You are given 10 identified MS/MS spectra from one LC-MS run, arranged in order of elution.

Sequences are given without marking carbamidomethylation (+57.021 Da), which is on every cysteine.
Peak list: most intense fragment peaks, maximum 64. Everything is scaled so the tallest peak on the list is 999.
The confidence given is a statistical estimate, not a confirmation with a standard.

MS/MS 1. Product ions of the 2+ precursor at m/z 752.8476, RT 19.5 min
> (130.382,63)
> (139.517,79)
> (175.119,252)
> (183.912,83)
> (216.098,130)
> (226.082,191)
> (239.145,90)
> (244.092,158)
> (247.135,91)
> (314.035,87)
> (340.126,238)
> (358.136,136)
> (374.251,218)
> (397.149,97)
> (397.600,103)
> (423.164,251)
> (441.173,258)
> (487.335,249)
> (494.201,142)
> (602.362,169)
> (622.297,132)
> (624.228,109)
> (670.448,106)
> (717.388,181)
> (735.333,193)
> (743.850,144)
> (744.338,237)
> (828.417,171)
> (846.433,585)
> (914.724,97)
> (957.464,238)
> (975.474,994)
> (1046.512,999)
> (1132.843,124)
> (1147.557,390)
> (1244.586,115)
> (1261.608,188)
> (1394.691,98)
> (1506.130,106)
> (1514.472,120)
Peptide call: ENNTAEEDDIAKR [very strong, 99%]
Chemical formula: C59H97N19O27
Interpreted peaks: 1046.512: y9, 975.474: y8, 846.433: y7, 1147.557: y10, 441.173: b4-H2O, 175.119: y1, 487.335: y4, 957.464: y8-H2O, 340.126: b3-H2O, 744.338: p-NH3^2, 374.251: y3, 226.082: b2-H2O, 1261.608: y11, 717.388: y6, 828.417: y7-H2O, 602.362: y5, 244.092: b2, 743.850: p-H2O^2, 358.136: b3, 622.297: y11-H2O^2, 216.098: a2, 1244.586: y11-NH3

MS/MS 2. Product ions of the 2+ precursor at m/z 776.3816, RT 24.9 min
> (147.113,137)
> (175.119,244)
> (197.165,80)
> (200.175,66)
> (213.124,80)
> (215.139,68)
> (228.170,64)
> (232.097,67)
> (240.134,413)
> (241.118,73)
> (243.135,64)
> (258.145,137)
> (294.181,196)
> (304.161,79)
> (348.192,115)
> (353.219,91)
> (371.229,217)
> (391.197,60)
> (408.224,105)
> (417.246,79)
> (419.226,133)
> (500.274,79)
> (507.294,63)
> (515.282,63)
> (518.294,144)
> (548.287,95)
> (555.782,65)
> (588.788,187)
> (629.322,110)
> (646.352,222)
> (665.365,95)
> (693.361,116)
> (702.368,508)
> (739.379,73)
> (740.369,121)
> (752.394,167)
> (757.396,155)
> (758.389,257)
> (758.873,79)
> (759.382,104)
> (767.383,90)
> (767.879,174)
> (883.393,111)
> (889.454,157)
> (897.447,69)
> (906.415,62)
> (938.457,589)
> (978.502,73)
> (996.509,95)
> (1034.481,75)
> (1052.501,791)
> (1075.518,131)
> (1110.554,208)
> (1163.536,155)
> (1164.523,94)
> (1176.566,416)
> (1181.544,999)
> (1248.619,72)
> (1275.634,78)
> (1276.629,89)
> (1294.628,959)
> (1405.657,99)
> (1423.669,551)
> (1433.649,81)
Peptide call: KEIENYEQTLER [strong, 90%]
Chemical formula: C66H106N18O25
Interpreted peaks: 1181.544: y9, 1294.628: y10, 1052.501: y8, 938.457: y7, 1423.669: y11, 240.134: b2-H2O, 175.119: y1, 646.352: y5, 371.229: b3, 767.879: p-NH3^2, 1163.536: y9-H2O, 518.294: y4, 258.145: b2, 629.322: y5-NH3, 1405.657: y11-H2O, 1164.523: y9-NH3, 353.219: b3-H2O, 767.383: p-H2O^2, 1276.629: y10-H2O, 417.246: y3, 304.161: y2, 500.274: b4, 1034.481: b8, 241.118: b2-NH3, 1248.619: b10, 215.139: TL internal, 243.135: EI internal, 906.415: b7

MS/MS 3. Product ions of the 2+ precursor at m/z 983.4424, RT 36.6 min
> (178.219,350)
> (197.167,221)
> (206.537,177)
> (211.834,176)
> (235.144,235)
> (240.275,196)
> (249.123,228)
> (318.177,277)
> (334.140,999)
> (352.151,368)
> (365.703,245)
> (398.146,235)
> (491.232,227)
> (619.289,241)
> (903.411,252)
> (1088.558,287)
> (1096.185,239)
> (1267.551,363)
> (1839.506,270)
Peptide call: STYVTFSYNHFWDNGK [strong, 90%]
Chemical formula: C92H120N22O27
Interpreted peaks: 334.140: b3-H2O, 352.151: b3, 1267.551: y10, 318.177: y3, 903.411: y7, 619.289: y5, 249.123: TF internal

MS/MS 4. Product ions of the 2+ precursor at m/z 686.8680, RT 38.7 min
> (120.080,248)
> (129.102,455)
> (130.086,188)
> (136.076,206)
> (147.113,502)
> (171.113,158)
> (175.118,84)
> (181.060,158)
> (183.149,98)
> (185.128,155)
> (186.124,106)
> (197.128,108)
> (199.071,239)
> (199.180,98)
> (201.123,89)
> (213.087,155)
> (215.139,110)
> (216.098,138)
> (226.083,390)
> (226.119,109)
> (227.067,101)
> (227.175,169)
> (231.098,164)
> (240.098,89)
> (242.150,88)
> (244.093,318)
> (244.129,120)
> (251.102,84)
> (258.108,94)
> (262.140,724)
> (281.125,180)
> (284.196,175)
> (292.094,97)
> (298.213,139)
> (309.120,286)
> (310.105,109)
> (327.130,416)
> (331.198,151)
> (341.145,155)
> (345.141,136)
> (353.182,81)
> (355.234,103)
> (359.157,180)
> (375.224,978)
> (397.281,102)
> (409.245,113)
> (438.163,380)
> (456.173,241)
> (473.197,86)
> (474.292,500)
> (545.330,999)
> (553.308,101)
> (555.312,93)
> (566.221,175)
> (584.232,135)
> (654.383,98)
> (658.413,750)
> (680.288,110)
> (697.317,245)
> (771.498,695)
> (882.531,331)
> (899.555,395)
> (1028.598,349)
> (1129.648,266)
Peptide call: ENTEQLIAVLDK [very strong, 99%]
Chemical formula: C59H101N15O22
Interpreted peaks: 545.330: y5, 375.224: y3, 658.413: y6, 262.140: y2, 771.498: y7, 147.113: y1, 474.292: y4, 129.102: y1-H2O, 327.130: b3-H2O, 899.555: y8, 226.083: b2-H2O, 1028.598: y9, 882.531: y8-NH3, 244.093: b2, 1129.648: y10, 697.317: b6-H2O, 456.173: b4-H2O, 130.086: y1-NH3, 359.157: TEQ internal, 284.196: IAV internal, 227.175: LI internal, 231.098: TE internal, 171.113: AV internal, 341.145: TEQ-H2O internal, 185.128: IA internal, 213.087: TE-H2O internal, 298.213: LIA internal, 216.098: a2, 345.141: b3, 584.232: b5-H2O, 244.129: y2-H2O, 355.234: QLI internal, 397.281: LIAV internal, 227.067: b2-NH3, 199.180: LI-CO internal, 258.108: EQ internal, 240.098: EQ-H2O internal, 242.150: QL internal, 473.197: NTEQ internal

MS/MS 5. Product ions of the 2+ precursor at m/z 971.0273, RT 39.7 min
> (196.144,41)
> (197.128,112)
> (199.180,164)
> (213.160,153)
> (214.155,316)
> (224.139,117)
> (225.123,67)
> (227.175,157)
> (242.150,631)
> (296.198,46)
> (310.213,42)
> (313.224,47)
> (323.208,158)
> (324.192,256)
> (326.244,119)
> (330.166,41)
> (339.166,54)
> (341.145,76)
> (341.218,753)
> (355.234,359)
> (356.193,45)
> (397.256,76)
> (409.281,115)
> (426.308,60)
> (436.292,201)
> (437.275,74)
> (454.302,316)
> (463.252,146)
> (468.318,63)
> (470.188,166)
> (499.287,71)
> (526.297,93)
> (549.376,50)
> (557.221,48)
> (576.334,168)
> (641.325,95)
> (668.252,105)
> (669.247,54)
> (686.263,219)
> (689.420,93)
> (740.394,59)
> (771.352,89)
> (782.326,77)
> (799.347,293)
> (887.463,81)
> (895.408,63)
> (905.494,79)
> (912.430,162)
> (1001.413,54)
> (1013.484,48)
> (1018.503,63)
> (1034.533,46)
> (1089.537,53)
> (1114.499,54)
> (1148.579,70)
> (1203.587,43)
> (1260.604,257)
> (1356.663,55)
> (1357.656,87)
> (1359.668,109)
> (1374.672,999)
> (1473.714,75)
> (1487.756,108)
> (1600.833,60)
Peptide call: QLVLIPENESEIITSQK [very strong, 99%]
Chemical formula: C85H145N21O30
Interpreted peaks: 1374.672: y12, 341.218: b3, 242.150: b2, 214.155: a2, 454.302: b4, 1260.604: y11-NH3, 324.192: b3-NH3, 686.263: PENESE internal, 436.292: b4-H2O, 576.334: y5, 470.188: PENE internal, 199.180: LI-CO internal, 323.208: b3-H2O, 227.175: LI internal, 213.160: LV internal, 463.252: y4, 326.244: LVL internal, 224.139: b2-H2O, 1487.756: y13, 689.420: y6, 1357.656: y12-NH3, 905.494: y8, 341.145: PEN internal, 437.275: b4-NH3, 1148.579: y10, 225.123: b2-NH3, 1600.833: y14, 426.308: a4, 1356.663: y12-H2O, 549.376: b5-H2O, 557.221: PENES internal, 313.224: a3, 1034.533: y9, 330.166: SEI internal

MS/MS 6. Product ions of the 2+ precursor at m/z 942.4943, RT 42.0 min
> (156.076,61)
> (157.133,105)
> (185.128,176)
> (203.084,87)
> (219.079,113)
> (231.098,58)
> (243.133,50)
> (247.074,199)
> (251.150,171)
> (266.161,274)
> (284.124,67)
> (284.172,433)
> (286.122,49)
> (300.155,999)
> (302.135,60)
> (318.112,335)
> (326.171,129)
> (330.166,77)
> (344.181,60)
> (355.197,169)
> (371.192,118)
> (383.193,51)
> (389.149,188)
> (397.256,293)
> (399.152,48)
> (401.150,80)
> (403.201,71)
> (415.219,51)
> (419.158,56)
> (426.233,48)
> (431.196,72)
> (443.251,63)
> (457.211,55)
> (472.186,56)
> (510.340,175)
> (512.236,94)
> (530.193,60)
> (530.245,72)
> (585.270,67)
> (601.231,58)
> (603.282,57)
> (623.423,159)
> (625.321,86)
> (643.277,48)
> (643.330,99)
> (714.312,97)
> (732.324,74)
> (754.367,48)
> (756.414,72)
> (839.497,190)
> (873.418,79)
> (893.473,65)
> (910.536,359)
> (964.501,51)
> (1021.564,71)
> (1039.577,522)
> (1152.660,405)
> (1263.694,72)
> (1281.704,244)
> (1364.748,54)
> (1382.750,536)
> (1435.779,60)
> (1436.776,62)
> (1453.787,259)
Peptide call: LADMATEIEASELLLHK [very strong, 99%]
Chemical formula: C82H138N20O28S
Interpreted peaks: 300.155: b3, 1382.750: y12, 1039.577: y9, 284.172: y2, 1152.660: y10, 910.536: y8, 318.112: ADM internal, 397.256: y3, 266.161: y2-H2O, 1453.787: y13, 1281.704: y11, 247.074: DM internal, 839.497: y7, 389.149: ADMA internal, 185.128: b2, 510.340: y4, 251.150: LH internal, 623.423: y5, 326.171: TEI-H2O internal, 219.079: DM-CO internal, 157.133: a2, 714.312: b7-H2O, 203.084: MA internal, 330.166: SEL internal, 732.324: b7, 431.196: b4, 1263.694: y11-H2O, 403.201: a4, 1021.564: y9-H2O, 585.270: b6-H2O, 284.124: ATE-H2O internal, 443.251: SELL internal, 1436.776: y13-H2O M+1, 1435.779: y13-H2O, 302.135: ATE internal, 344.181: TEI internal, 231.098: TE internal, 603.282: b6, 419.158: DMAT internal, 1364.748: y12-H2O, 415.219: ATEI internal, 243.133: EI internal

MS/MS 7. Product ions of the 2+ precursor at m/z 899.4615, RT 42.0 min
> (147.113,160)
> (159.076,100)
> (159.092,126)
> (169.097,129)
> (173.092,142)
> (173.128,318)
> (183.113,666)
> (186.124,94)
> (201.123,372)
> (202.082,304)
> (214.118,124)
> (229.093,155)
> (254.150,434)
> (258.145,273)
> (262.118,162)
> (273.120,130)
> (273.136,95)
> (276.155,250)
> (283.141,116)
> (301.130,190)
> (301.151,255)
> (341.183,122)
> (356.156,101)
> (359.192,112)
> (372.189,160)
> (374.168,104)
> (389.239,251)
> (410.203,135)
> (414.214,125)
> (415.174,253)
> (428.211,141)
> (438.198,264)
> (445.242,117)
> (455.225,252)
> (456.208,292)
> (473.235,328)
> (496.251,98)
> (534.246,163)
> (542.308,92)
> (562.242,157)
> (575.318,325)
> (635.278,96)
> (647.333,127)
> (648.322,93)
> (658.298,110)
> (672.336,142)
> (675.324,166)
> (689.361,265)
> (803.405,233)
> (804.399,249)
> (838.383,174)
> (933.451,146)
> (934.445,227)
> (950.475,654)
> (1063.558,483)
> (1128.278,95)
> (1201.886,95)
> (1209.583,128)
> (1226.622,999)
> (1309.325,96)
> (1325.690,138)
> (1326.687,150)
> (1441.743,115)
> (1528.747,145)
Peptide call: VTASNVYLFNNWIEK [very strong, 99%]
Chemical formula: C84H124N20O24
Interpreted peaks: 1226.622: y9, 183.113: b2-H2O, 950.475: y7, 1063.558: y8, 254.150: b3-H2O, 201.123: b2, 473.235: b5, 575.318: y4, 173.128: a2, 202.082: SN internal, 456.208: b5-NH3, 258.145: y2-H2O, 689.361: y5, 301.151: SNV internal, 415.174: NNW internal, 455.225: b5-H2O, 389.239: y3, 276.155: y2, 803.405: y6, 301.130: NW internal, 262.118: FN internal, 147.113: y1, 372.189: ASNV internal, 562.242: FNNW internal, 229.093: NN internal, 1326.687: y10 M+1, 933.451: y7-NH3, 672.336: y5-NH3, 173.092: TA internal, 1325.690: y10, 273.120: ASN internal, 1209.583: y9-NH3, 159.092: immonium W, 414.214: NWI internal, 214.118: NV internal, 341.183: b4-H2O, 445.242: a5, 283.141: SNV-H2O internal, 359.192: b4, 374.168: TASN internal, 159.076: AS internal, 273.136: NW-CO internal, 186.124: NV-CO internal

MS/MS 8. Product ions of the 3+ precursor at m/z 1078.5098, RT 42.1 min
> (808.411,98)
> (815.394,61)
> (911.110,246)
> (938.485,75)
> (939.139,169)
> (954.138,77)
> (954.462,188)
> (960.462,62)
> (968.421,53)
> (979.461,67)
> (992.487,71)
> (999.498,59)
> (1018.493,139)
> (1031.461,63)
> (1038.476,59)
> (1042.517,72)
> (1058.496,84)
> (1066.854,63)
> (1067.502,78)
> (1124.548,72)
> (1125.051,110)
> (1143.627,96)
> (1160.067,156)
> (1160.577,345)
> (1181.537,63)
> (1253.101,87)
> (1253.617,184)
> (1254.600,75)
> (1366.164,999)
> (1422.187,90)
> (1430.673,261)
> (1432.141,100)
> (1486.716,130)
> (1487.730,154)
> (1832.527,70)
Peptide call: EMIEPEWANVQYEKPDFQAISYYSAPK [strong, 90%]
Chemical formula: C149H213N33O46S
Interpreted peaks: 1366.164: y23^2, 1160.577: y20^2 M+1, 1430.673: y24^2, 1160.067: y20^2, 1487.730: y13 M+1, 1486.716: y13, 1125.051: y19^2 M+1, 1253.101: y21^2, 1124.548: y19^2, 1181.537: b10-H2O, 815.394: y7, 968.421: b8-H2O

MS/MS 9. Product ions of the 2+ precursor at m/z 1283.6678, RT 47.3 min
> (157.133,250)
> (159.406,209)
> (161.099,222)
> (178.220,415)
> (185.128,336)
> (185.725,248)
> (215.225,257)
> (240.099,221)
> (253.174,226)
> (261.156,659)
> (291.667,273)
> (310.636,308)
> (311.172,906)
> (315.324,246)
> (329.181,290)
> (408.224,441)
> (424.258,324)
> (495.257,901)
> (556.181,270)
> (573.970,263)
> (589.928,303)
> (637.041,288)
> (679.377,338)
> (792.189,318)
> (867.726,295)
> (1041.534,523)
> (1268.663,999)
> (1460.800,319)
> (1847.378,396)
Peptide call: LAGSIPTQM(ox)GNLVNLSQFALSFNK [strong, 90%]
Chemical formula: C114H184N30O35S
Interpreted peaks: 1268.663: y11, 311.172: b4-H2O, 495.257: y4, 261.156: y2, 1041.534: y9, 408.224: y3, 679.377: y6, 185.128: b2, 424.258: b5-H2O, 329.181: b4, 157.133: a2

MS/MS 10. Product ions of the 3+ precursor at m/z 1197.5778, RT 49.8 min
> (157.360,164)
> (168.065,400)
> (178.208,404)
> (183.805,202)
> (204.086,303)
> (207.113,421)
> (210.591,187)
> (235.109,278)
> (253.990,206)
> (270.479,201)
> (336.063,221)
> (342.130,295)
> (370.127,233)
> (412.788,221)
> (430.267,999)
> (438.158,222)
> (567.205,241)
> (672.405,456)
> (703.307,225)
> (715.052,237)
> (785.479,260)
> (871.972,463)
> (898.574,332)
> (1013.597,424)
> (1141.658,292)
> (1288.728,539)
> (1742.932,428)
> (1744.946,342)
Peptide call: FSSQEELNSYLEGYSNPEDLFQDLLNKPVSK [strong, 90%]
Chemical formula: C160H240N38O56
Interpreted peaks: 430.267: y4, 1288.728: y11, 871.972: y15^2, 672.405: y6, 1742.932: y15, 1013.597: y9, 207.113: a2, 898.574: y8, 342.130: PED internal, 1141.658: y10, 235.109: b2

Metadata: Sample source (organism): Flavobacterium johnsoniae UW101. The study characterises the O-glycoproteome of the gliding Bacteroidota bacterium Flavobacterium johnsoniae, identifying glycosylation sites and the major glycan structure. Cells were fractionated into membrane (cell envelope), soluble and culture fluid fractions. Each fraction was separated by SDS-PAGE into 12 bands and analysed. Enzyme used for proteolysis: trypsin. The instrument was Orbitrap Fusion Lumos.